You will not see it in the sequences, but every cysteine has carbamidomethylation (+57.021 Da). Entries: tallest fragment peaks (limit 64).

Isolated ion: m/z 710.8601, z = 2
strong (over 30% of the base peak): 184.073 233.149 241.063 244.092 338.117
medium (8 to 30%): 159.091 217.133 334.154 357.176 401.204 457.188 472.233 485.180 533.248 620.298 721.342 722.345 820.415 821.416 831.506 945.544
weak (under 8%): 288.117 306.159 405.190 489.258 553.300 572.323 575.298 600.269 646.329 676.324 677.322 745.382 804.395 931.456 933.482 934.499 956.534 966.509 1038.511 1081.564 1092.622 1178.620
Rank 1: DQILGAFWAGETL
How sure: likely
Assigned peaks:
244.092 → b2
233.149 → y2
357.176 → b3
159.091 → imm. W
472.233 → y5-H2O
401.204 → y4-H2O
405.190 → internal AFW
288.117 → internal GET
745.382 → b7
676.324 → y6
931.456 → b8

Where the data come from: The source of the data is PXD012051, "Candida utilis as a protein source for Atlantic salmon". Species of origin: Salmo salar. Experimental condition: material: blood plasma. Digestion was done with trypsin. The experiment used Q Exactive as its mass spectrometer.